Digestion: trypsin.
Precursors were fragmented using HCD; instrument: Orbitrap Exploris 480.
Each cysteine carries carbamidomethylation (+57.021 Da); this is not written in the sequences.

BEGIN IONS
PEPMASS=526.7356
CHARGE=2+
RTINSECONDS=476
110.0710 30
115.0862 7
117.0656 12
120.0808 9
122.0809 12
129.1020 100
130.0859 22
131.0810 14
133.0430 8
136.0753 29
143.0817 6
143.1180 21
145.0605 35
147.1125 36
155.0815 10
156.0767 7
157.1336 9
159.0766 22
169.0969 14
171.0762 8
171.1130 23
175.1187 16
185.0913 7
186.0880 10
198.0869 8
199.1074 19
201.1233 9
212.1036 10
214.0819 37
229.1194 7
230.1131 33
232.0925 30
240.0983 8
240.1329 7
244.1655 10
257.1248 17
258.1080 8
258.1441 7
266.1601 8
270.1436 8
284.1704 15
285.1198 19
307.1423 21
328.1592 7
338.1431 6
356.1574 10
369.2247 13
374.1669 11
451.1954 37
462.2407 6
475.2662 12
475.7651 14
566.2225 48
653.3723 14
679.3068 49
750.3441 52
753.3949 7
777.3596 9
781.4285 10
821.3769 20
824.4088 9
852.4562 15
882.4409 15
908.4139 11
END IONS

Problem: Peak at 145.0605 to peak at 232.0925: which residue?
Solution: It works out to 87.0320, which fits serine (S) (residue mass 87.0320).

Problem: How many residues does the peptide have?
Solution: Length: 11 residues.

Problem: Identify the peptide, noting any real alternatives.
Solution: SGSAALDGSCK
Certainty: 99%

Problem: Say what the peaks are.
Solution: 115.0862 (AA-CO internal); 117.0656 (a2+); 129.1020 (y1-H2O+); 130.0859 (y1-NH3+); 131.0810 (SA-CO internal); 133.0430 (Imm-C(cam)); 143.0817 (AA internal); 145.0605 (b2+); 147.1125 (y1+); 159.0766 (SA internal); 201.1233 (LD-CO internal); 212.1036 (SAA-H2O internal); 214.0819 (b3-H2O+); 229.1194 (LD internal); 230.1131 (SAA internal); 232.0925 (b3+); 285.1198 (b4-H2O+); 307.1423 (y2+); 356.1574 (b5-H2O+); 374.1669 (b5+); 451.1954 (y4+); 566.2225 (y5+); 679.3068 (y6+); 750.3441 (y7+); 821.3769 (y8+); 908.4139 (y9+)